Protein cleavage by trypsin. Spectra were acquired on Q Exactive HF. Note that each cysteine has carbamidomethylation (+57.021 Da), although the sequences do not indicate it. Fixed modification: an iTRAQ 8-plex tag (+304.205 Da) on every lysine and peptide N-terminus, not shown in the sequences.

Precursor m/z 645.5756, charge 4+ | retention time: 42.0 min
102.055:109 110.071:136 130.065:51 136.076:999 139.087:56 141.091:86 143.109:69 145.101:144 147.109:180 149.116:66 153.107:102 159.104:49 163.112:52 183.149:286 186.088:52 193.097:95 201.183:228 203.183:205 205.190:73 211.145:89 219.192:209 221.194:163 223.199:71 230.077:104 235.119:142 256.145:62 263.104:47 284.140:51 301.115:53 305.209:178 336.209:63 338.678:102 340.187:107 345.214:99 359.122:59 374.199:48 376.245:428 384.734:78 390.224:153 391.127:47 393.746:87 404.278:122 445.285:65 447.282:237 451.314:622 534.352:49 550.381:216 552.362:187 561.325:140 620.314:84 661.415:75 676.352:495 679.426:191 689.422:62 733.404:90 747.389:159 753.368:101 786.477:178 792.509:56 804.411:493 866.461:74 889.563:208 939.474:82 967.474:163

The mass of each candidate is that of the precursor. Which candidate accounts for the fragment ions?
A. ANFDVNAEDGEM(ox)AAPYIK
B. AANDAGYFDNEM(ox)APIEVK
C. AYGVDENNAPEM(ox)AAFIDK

Option B: AANDAGYFDNEM(ox)APIEVK.

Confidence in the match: very strong, 99%
Peaks accounted for: 102.055 (imm E), 136.076 (imm Y), 183.149 (int(PI-CO)), 186.088 (int(AN)), 211.145 (int(PI)), 230.077 (int(ND)), 301.115 (int(AND)), 305.209 (tag ion), 340.187 (int(PIE)), 376.245 (b(1)), 391.127 (int(NEM(ox))), 445.285 (y(5) 2+), 447.282 (b(2)), 451.314 (y(1)), 550.381 (y(2)), 561.325 (b(3)), 661.415 (y(3)-H2O), 676.352 (b(4)), 679.426 (y(3)), 747.389 (b(5)), 792.509 (y(4)), 804.411 (b(6)), 889.563 (y(5)), 939.474 (a(7)), 967.474 (b(7))